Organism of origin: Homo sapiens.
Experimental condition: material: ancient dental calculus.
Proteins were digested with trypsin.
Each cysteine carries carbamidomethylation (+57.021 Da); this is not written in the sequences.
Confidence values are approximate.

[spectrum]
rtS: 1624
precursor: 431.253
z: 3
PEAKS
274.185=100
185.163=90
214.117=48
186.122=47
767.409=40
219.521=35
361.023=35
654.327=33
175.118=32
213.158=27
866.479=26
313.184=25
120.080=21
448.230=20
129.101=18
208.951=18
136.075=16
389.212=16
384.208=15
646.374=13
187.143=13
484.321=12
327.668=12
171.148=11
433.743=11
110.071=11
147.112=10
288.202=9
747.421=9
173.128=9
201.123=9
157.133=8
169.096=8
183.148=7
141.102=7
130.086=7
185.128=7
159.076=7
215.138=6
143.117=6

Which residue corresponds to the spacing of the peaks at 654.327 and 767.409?
A gap of 113.082 fits leucine or isoleucine (L/I), residue mass 113.084.

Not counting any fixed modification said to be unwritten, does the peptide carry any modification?
Yes. Present: deamidation on N10.

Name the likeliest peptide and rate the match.
LVNVVLGAHN[+0.9840]VR
Conf.: confident, 99%

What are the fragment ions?
m/z 110.071: imm(H)
m/z 175.118: y1
m/z 185.163: a2
m/z 186.122: int. VN-CO
m/z 213.158: b2
m/z 214.117: int. VN
m/z 274.185: y2
m/z 313.184: int. VNV
m/z 327.668: y6^2
m/z 384.208: y7^2
m/z 389.212: y3
m/z 433.743: y8^2
m/z 646.374: precursor^2
m/z 654.327: y6
m/z 767.409: y7
m/z 866.479: y8

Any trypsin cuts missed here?
Missed sites: 0.

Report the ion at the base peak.
m/z 274.185 is labelled y2, which refers to the last 2 residues (VR), charge 1+.

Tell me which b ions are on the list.
b2.